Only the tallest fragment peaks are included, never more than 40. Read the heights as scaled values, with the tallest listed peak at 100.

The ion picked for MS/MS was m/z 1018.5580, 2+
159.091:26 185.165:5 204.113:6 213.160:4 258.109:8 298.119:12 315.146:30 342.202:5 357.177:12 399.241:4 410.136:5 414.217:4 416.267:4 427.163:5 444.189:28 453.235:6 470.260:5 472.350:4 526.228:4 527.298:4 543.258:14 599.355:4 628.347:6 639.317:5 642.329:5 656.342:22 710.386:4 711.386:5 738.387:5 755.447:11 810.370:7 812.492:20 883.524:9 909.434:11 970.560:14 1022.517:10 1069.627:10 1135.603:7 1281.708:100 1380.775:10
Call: LVWQEVPDVSAGPGEVLIK - 99%
Mods: none
Elemental formula: C94H150N22O28
Calculated mass: 2035.0990 Da
Error: +1.2 ppm
Explained intensity: 76%
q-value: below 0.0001
From protein: Probable oxidoreductase (Rv3777, P72043)
Residues whose order the peaks leave open: L1-V2, P7-D8, G12-E15, V16-K19
Interpreted peaks: 472.350 [y4]; 812.492 [y8]; 883.524 [y9 +A]; 970.560 [y10 +S]; 1069.627 [y11 +V]; 1281.708 [y13 +PD]; 1380.775 [y14 +V]; 213.160 [b2 +LV]; 399.241 [b3 +W]; 527.298 [b4 +Q]; 656.342 [b5 +E]; 639.317 [b5-NH3]; 738.387 [b6-NH3]; 185.165 [a2]; 628.347 [a5]; 258.109 [int(QE)]; 315.146 [int(WQ)]; 342.202 [int(EVL)]; 357.177 [int(QEV)]; 414.217 [int(VWQ)]; 444.189 [int(WQE)]; 543.258 [int(VWQE)]; 159.091 [immonium W]

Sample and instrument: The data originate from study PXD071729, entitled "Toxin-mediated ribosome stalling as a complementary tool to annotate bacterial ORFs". Sample species: Mycobacterium tuberculosis H37Rv. Proteins were subjected to digestion with trypsin. Spectra from Orbitrap Eclipse.